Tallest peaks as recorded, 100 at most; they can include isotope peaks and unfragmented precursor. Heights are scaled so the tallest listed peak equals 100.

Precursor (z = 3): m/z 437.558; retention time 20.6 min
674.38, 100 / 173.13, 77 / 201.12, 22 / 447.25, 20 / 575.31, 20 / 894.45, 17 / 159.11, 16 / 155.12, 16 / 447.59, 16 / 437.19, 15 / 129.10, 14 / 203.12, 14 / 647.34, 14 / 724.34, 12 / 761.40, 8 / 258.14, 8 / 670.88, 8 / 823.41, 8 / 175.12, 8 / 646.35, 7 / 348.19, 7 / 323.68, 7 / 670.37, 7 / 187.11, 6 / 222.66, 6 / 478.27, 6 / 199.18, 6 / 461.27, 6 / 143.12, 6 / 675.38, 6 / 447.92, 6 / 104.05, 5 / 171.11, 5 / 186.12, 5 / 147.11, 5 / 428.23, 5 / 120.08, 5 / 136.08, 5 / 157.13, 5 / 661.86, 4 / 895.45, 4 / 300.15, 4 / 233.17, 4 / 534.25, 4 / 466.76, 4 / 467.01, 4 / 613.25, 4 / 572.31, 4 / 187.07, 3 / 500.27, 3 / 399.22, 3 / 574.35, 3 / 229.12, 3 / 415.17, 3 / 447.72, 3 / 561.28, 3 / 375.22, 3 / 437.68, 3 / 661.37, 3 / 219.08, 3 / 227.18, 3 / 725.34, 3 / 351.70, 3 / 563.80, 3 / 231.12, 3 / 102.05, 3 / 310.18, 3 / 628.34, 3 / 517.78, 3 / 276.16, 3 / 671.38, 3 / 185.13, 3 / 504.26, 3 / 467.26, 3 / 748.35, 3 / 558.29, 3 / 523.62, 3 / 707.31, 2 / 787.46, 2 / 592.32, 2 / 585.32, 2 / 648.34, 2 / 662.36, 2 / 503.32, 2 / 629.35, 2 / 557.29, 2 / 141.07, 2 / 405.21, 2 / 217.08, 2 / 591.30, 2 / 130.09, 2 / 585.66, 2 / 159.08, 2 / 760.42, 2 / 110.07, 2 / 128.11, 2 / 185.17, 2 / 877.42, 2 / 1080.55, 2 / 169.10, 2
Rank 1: VMSVAVYNHYK
How sure: 0.90
Modified residues: none; Cleavages seen: 7 of 10; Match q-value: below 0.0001; Source protein: ATP-dependent Clp protease ATP-binding subunit ClpX (clpX, F0RD58); Protein positions: 82-92; Species: Cellulophaga lytica; Order not shown by the fragments: V1-M2, S3-V4, N8-H9
Explained peaks:
Imm-M 104.05
Imm-H 110.07
y1-H2O 129.10
y1-NH3 130.09
Imm-Y 136.08
y1 147.11
a2 203.12
b2 231.12
y2 310.18
y4 561.28
y5-NH3 707.31
y5 724.34
y5 13C 725.34
y6 823.41
y7-NH3 877.42
y7 894.45
y7 13C 895.45
y9 1080.55

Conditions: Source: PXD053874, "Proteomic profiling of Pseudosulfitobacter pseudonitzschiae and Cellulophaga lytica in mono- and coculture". Organisms in this study: Cellulophaga lytica and Pseudosulfitobacter pseudonitzschiae. Experimental condition: material: cells from agar colonies; medium: RMAR agar (1.2% agar). Digested with trypsin. Run on Orbitrap Exploris 480, fragmented with HCD.